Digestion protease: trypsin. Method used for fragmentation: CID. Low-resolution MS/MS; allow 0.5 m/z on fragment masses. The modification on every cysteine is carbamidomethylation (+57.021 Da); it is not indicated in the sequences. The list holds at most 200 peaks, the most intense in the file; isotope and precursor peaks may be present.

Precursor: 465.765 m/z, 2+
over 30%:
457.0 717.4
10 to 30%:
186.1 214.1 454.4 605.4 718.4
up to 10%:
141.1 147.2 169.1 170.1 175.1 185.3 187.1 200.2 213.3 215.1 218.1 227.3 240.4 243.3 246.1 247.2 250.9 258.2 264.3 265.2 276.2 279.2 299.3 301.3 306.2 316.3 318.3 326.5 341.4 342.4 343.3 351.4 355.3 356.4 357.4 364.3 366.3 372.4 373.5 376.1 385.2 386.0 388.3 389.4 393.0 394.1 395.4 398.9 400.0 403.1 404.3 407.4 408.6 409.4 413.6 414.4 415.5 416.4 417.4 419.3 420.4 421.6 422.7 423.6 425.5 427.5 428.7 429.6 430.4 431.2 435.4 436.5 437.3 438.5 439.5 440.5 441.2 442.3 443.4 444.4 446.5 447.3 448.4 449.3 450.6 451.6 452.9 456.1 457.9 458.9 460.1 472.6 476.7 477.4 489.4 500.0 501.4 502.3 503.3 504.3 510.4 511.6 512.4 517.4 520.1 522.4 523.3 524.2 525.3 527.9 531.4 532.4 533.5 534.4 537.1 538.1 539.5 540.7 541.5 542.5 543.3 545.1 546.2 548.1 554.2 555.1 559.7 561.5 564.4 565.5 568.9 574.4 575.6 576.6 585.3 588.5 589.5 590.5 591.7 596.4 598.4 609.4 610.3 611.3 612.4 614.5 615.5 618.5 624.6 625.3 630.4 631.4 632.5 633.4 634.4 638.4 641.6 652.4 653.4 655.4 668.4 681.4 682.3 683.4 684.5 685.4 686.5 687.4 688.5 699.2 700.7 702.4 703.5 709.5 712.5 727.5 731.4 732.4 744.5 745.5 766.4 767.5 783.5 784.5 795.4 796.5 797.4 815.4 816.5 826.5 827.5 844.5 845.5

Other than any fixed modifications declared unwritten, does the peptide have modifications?
No, none.

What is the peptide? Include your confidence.
* NVSQLLEK - confident

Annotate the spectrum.
717.4 y6; 457.0 precursor-H2O++; 186.1 a2; 214.1 b2; 718.4 y6 isotope; 630.4 y5; 542.5 b5; 784.5 b7; 276.2 y2; 655.4 b6; 502.3 y4; 631.4 y5 isotope

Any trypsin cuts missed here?
It has none.

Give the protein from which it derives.
ubiquitinyl hydrolase 1 (A0A8W8JHW4), residues 185 to 192 (shared; other genes: 2).

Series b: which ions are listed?
b2, b5, b6 and b7.